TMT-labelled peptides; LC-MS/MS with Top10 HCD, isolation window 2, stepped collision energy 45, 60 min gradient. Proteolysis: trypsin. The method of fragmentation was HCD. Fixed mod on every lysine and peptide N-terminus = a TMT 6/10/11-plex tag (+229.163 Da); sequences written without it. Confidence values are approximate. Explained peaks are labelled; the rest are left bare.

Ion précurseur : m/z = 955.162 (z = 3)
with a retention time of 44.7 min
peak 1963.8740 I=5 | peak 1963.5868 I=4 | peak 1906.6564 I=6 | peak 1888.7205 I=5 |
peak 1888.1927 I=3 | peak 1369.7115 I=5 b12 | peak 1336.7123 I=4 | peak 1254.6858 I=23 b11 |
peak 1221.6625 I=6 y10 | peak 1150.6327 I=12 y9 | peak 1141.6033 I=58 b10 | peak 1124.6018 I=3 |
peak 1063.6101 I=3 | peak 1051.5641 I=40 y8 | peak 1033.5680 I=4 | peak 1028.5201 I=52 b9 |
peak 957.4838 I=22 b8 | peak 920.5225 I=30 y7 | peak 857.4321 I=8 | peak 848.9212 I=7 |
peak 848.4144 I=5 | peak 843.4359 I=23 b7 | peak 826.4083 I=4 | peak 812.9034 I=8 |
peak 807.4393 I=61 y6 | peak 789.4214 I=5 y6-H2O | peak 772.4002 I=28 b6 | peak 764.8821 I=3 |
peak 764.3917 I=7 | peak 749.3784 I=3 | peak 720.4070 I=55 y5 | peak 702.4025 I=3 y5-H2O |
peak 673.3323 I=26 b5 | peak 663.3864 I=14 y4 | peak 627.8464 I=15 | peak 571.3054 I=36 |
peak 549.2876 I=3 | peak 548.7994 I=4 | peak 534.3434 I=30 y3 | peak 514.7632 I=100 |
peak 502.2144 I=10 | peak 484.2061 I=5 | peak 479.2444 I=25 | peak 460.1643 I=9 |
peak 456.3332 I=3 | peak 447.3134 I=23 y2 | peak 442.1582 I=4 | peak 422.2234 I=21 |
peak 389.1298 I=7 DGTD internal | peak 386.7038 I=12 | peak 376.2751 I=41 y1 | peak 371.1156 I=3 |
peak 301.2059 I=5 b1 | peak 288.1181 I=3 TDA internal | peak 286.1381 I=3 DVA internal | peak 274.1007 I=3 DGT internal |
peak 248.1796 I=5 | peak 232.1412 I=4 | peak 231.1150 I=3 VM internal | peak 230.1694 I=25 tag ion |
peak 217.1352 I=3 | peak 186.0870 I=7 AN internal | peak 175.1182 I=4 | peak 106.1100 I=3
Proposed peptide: AEAGDVANAILDGTDAVMLSGESAK
ID confidence: 45%
Alternatives: AEAGDVANAIIDGTDAVMLSGESAK, 45%
Mass alone cannot separate the I and L versions.
Precursor neutral mass: 2862.464 Da